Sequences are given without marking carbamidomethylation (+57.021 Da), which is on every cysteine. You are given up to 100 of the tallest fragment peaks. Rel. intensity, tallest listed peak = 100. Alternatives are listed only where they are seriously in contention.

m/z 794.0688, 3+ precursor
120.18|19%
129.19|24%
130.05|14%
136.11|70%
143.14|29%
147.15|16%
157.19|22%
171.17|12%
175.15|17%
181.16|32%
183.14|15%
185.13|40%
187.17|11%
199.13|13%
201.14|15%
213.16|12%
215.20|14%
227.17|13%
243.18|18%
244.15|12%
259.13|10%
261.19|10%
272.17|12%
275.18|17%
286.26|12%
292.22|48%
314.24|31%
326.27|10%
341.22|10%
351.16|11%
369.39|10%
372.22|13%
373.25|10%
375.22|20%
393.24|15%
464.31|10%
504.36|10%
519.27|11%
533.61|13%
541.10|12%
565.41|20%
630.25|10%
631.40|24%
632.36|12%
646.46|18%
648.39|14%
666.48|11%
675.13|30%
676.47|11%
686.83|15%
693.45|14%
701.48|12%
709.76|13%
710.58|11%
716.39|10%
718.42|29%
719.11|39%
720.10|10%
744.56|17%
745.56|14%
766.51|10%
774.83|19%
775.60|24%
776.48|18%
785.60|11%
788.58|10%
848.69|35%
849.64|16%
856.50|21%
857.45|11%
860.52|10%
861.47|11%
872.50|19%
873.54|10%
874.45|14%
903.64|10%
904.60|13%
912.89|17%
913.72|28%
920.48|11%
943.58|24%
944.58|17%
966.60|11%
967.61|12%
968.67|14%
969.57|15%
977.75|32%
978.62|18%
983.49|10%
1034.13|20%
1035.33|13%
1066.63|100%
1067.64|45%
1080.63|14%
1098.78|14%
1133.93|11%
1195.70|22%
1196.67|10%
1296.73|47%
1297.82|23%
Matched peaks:
ion	m/z
imm. F	120.18
a2 or y1-H2O	157.19
y1	175.15
b2	185.13
y2-H2O	272.17
a3	286.26
b3	314.24
y6	631.40
y6 13C	632.36
y12++	646.46
y13++	675.13
y14++	718.42
y7	744.56
y16++	848.69
y8	872.50
y8 13C	873.54
y9	943.58
y9 13C	944.58
y18++	977.75
y19++	1034.13
y10	1080.63
y20++	1098.78
Rank 1: LAELEEFISGPNHAQIGQVGDR
Estimated confidence: 0.99
Close rivals: n/a
Molecular formula: C103H162N30O35; Monoisotopic mass: 2379.1819 Da; Explained intensity: 26%; Cleavages seen: 13 of 21; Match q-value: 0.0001; Species: Exaiptasia diaphana; Order taken from the database: L1-A2, F7-I8, P11-N12, G17-D21

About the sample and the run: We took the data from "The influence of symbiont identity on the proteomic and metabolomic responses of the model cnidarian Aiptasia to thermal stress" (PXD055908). Taxon: Exaiptasia diaphana. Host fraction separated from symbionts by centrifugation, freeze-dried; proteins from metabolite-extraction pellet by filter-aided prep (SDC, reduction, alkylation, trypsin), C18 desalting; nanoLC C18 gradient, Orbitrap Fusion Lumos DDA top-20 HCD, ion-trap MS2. Recorded for this sample: material: host tissue fraction (symbionts removed). Digested with trypsin. The fragmentation method was HCD, and the measurements were made on Orbitrap Fusion Lumos. The fragment scans are low resolution (about ±0.5 m/z).